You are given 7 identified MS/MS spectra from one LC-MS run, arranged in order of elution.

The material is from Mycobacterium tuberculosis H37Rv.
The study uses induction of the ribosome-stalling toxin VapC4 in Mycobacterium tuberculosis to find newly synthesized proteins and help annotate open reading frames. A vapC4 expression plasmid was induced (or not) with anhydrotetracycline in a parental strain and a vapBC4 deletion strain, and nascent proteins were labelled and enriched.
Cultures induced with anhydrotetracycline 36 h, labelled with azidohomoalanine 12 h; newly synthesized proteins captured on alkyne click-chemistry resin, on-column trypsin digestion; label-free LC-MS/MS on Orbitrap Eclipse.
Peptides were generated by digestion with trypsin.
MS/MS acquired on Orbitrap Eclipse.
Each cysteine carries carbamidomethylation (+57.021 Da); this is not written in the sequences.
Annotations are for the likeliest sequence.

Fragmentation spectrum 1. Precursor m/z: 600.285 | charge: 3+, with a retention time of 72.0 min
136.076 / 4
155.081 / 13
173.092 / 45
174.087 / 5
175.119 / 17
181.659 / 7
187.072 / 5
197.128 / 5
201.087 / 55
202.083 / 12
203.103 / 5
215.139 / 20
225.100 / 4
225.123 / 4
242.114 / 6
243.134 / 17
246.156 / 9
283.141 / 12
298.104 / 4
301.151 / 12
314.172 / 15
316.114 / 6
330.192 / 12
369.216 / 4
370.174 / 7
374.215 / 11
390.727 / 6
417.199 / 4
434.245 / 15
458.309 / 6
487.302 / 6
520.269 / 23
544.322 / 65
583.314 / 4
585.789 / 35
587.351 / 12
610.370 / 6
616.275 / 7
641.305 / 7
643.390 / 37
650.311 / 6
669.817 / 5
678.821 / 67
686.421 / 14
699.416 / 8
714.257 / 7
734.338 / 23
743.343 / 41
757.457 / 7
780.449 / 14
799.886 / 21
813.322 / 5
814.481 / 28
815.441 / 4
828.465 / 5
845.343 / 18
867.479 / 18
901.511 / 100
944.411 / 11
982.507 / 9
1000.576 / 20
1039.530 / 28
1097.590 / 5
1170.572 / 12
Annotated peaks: 175.119 is y1, 246.156 is y2, 374.215 is y3, 487.302 is y4, 544.322 is y5, 643.390 is y6, 780.449 is y7, 390.727 is y7^2, 867.479 is y8, 434.245 is y8^2, 982.507 is y9, 1039.530 is y10, 520.269 is y10^2, 1170.572 is y11, 585.789 is y11^2, 650.311 is y12^2, 678.821 is y13^2, 743.343 is y14^2, 799.886 is y15^2, 201.087 is b2, 314.172 is b3, 641.305 is y12-H2O^2, 669.817 is y13-H2O^2, 734.338 is y14-H2O^2, 173.092 is a2, 187.072 is internal-EG, 215.139 is internal-EL-CO, 225.100 is internal-SH, 225.123 is internal-EL-H2O, 243.134 is internal-EL, 298.104 is internal-EGE-H2O, 316.114 is internal-EGE
Proposed sequence: AELEGEMGDSHVGLQAR
Confidence: 99%
Matched intensity: 63%
Cleavages seen: 15 of 16
Protein match: Protein RecA (recA, P9WHJ3)
Residues whose order the peaks leave open: A1-E2

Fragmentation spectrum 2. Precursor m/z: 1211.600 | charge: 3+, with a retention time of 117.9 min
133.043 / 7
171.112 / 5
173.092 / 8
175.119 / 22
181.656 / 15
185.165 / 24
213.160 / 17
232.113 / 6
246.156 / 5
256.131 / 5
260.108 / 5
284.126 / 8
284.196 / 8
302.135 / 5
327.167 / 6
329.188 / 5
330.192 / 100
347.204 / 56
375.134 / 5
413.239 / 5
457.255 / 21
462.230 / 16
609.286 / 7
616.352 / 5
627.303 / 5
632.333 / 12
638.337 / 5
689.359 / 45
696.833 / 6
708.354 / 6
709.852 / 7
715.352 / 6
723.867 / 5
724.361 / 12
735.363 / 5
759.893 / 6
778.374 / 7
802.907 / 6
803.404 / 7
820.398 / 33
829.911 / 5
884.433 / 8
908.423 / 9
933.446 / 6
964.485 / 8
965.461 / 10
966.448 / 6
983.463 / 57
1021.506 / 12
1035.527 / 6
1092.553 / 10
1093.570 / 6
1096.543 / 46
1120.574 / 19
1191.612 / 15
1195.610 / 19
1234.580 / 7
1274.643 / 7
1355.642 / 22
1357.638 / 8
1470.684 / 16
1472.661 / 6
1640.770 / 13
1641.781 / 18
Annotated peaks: 175.119 is y1, 246.156 is y2, 347.204 is y3, 462.230 is y4, 632.333 is y6, 689.359 is y7, 820.398 is y8, 983.463 is y9, 1096.543 is y10, 1195.610 is y11, 1355.642 is y12, 1470.684 is y13, 1640.770 is y15, 213.160 is b2, 284.196 is b3, 413.239 is b4, 964.485 is b10, 1021.506 is b11, 1120.574 is b12, 1191.612 is b13, 1274.643 is b14-H2O, 723.867 is b16-H2O^2, 724.361 is b16-NH3^2, 185.165 is a2, 171.112 is internal-VA, 173.092 is internal-AT, 232.113 is internal-CV-CO, 260.108 is internal-CV, 284.126 is internal-AET-H2O, 302.135 is internal-AET, 375.134 is internal-DCV, 133.043 is immonium C(cam), 1641.781 is y15 M+1
Proposed sequence: VIAETGAGQHGVATATACALLGLDCVIYMGGIDTAR
Confidence: 99%
Matched intensity: 64%
Cleavages seen: 20 of 35
Protein match: Tryptophan synthase beta chain (trpB, P9WFX9)
Residues whose order the peaks leave open: V1-I2, T5-H10, T14-L21, G22-L23, G31-I32

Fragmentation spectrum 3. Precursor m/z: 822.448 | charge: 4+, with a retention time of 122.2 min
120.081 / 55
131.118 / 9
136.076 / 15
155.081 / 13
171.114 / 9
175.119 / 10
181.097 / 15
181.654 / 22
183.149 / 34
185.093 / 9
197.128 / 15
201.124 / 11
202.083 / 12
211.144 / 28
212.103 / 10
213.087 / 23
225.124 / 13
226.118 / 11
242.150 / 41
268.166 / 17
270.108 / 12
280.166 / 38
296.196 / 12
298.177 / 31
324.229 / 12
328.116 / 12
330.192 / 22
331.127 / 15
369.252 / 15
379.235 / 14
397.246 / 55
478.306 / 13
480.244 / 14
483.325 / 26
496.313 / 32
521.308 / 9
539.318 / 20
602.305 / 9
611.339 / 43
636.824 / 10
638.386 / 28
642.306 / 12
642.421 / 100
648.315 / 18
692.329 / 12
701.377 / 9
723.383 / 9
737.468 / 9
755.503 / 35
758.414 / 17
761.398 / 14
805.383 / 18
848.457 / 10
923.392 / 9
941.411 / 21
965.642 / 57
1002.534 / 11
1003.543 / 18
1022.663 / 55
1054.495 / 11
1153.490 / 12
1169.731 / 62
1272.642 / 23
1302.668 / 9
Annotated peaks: 642.421 is y6, 755.503 is y7, 965.642 is y9, 483.325 is y9^2, 1022.663 is y10, 1169.731 is y11, 242.150 is b2, 539.318 is b5, 638.386 is b6, 369.252 is y7-H2O^2, 225.124 is b2-NH3, 521.308 is b5-H2O, 268.166 is internal-GPL, 270.108 is internal-PDG, 280.166 is internal-PTV-H2O, 296.196 is internal-PVV, 298.177 is internal-PTV, 324.229 is internal-PIL, 328.116 is internal-DPD, 331.127 is internal-SNE, 397.246 is internal-PTVV, 480.244 is internal-PDGPL, 496.313 is internal-PTVVV, 611.339 is internal-PTVVVD, 120.081 is immonium F
Proposed sequence: IQPTVVVDPDPDGPLMSNEIFGPILPVVTVK
Confidence: 90%
Matched intensity: 59%
Cleavages seen: 8 of 30
Protein match: Aldehyde dehydrogenase (Rv0147, P96824)
Residues whose order the peaks leave open: I1-Q2, P3-V5, V7-I20, P23-I24, P26-K31

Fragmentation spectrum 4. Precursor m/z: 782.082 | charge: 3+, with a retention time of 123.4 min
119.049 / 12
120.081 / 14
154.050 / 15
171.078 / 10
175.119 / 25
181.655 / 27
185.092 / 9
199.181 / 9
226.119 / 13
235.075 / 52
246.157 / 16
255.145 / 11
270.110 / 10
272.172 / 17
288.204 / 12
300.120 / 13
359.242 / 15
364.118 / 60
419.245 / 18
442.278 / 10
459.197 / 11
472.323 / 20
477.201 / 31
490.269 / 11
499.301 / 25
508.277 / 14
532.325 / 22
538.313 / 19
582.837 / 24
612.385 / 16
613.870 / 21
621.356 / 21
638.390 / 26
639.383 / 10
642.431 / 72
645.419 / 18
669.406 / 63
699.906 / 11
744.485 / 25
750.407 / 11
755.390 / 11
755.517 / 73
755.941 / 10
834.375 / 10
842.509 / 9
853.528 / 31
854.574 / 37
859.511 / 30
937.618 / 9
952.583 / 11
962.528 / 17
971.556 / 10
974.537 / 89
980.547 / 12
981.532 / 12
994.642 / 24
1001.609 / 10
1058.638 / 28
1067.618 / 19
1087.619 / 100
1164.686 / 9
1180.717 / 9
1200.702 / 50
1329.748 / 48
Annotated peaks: 175.119 is y1, 246.157 is y2, 359.242 is y3, 472.323 is y4, 642.431 is y6, 755.517 is y7, 854.574 is y8, 1001.609 is y9, 1058.638 is y10, 613.870 is y12^2, 755.941 is y16^2, 834.375 is b8, 937.618 is y9-CH4SO, 994.642 is y10-CH4SO, 270.110 is b3-H2O, 226.119 is internal-GPA
Proposed sequence: GETTTCAIIGGGPAGM(+15.99)VLGLLLAR
Confidence: 90%
Matched intensity: 26%
Cleavages seen: 11 of 23
Protein match: Probable oxidoreductase (Rv1751, O65936)
Residues whose order the peaks leave open: G1-I8, I9-G12, P13-A14, G19-L20
Probable second peptide in the scan: SM(+15.99)ELLDDVILMLR (2+, m/z 782.41): 235.075 is b2, 288.204 is y2, 364.118 is b3, 419.245 is y3, 477.201 is b4, 532.325 is y4, 744.485 is y6, 859.511 is y7, 974.537 is y8, 1087.619 is y9, 1200.702 is y10, 1329.748 is y11

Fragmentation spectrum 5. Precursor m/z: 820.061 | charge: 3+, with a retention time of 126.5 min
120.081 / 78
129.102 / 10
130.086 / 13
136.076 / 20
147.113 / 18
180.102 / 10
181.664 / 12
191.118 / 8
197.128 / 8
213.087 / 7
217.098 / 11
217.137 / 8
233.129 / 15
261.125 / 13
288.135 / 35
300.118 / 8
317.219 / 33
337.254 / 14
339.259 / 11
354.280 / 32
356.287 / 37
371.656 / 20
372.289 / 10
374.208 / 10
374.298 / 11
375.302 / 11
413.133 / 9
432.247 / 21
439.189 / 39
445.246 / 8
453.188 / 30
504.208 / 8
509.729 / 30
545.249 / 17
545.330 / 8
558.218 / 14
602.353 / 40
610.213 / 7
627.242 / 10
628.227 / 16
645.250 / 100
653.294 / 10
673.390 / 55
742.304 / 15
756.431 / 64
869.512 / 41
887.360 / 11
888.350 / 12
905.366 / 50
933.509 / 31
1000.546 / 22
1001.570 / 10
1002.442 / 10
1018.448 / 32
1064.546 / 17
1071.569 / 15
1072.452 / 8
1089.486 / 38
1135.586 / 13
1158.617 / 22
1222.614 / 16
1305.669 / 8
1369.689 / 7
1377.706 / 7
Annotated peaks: 147.113 is y1, 317.219 is y3, 432.247 is y4, 545.330 is y5, 602.353 is y6, 673.390 is y7, 933.509 is y9, 1064.546 is y10, 1135.586 is y11, 1222.614 is y12, 1369.689 is y13, 300.118 is b3, 645.250 is b7, 742.304 is b8, 905.366 is b9, 1018.448 is b10, 1089.486 is b11, 129.102 is y1-H2O, 130.086 is y1-NH3, 756.431 is y8-CH4SO, 869.512 is y9-CH4SO, 1000.546 is y10-CH4SO, 1158.617 is y12-CH4SO, 627.242 is b7-H2O, 628.227 is b7-NH3, 887.360 is b9-H2O, 1072.452 is b11-NH3, 213.087 is internal-PD, 233.129 is internal-PY-CO, 261.125 is internal-PY, 374.208 is internal-PYL, 445.246 is internal-PYLA, 558.218 is internal-PDSSGN, 120.081 is immonium F, 136.076 is immonium Y
Proposed sequence: SPDSSGNPYLAFSAMLM(+15.99)AGLDGIK
Confidence: 90%
Not ruled out: PSDSSGNPYLAFSAMLM(+15.99)AGLDGIK, probability 5%
Matched intensity: 66%
Cleavages seen: 16 of 23
Protein match: Glutamine synthetase (glnA1, P9WN39)
Residues whose order the peaks leave open: S1-D3, S4-N7, L16-M17, G22-I23

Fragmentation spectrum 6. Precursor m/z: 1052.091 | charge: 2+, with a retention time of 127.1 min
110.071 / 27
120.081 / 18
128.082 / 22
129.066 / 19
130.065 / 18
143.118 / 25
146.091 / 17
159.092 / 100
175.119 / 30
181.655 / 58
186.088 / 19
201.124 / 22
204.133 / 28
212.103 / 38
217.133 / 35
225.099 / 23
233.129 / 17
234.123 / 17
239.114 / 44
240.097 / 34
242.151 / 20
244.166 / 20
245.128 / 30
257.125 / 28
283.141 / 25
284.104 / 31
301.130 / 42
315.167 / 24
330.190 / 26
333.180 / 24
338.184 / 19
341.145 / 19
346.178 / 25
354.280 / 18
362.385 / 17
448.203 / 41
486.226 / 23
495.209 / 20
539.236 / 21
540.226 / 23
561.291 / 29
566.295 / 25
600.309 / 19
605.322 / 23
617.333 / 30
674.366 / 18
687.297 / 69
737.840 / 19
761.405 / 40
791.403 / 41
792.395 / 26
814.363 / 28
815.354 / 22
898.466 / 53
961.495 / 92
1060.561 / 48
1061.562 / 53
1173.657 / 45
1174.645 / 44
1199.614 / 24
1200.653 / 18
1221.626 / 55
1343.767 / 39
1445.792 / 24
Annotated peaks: 175.119 is y1, 605.322 is y5, 791.403 is y7, 961.495 is y9, 1060.561 is y10, 1173.657 is y11, 1343.767 is y13, 201.124 is b2, 120.081 is immonium F, 1061.562 is y10 M+1
Proposed sequence: LSIPFTTGLLVGIGETLSER
Confidence: 90%
Matched intensity: 21%
Cleavages seen: 8 of 19
Protein match: FO synthase (fbiC, P9WP77)
Residues whose order the peaks leave open: L1-S2, I3-T7, G8-L9, G12-I13, G14-E15, T16-E19

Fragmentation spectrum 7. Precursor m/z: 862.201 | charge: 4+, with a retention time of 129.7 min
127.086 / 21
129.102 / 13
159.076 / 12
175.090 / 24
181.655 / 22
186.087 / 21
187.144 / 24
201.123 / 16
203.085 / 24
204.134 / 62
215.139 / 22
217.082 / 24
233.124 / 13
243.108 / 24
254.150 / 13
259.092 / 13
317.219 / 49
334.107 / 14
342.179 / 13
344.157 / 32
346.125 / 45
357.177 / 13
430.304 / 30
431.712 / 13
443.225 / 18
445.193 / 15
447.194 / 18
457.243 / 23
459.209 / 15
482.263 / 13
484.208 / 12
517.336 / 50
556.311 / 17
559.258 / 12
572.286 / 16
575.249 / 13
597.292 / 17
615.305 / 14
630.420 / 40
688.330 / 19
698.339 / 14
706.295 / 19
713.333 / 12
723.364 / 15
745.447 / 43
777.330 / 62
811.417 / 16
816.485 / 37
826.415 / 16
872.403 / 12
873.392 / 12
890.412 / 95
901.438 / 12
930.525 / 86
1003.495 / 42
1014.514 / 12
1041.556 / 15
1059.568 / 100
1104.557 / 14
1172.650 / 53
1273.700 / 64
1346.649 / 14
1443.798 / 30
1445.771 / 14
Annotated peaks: 204.134 is y2, 317.219 is y3, 430.304 is y4, 517.336 is y5, 630.420 is y6, 745.447 is y7, 816.485 is y8, 930.525 is y9, 1059.568 is y10, 1172.650 is y11, 1273.700 is y12, 1443.798 is y14, 203.085 is b2, 559.258 is b5, 706.295 is b6, 777.330 is b7, 890.412 is b8, 1003.495 is b9, 1104.557 is b10, 1346.649 is b13, 129.102 is y1-H2O, 1041.556 is y10-H2O, 713.333 is b7-CH4SO, 826.415 is b8-CH4SO, 872.403 is b8-H2O, 873.392 is b8-NH3, 175.090 is a2, 159.076 is internal-TG, 186.087 is internal-GQ, 187.144 is internal-LT-CO, 201.123 is internal-IS, 215.139 is internal-LT, 217.082 is internal-SE, 243.108 is internal-GGQ, 259.092 is internal-EE, 334.107 is internal-DM(+15.99)A, 342.179 is internal-GGQV, 344.157 is internal-TGGQ, 346.125 is internal-SEE, 357.177 is internal-LQD, 445.193 is internal-SEEV, 447.194 is internal-DM(+15.99)AI, 459.209 is internal-ISEE
Proposed sequence: AMLQDM(+15.99)AILTGGQVISEEVGLTLENADLSLLGK
Confidence: 85%
Not ruled out: AM(+15.99)LQDMAILTGGQVISEEVGLTLENADLSLLGK, probability 10%
Matched intensity: 81%
Cleavages seen: 20 of 32
Protein match: Chaperonin GroEL 2 (groEL2, P9WPE7)
Residues whose order the peaks leave open: A1-M2, L3-D5, G11-Q13, V14-V19, G20-L21, G32-K33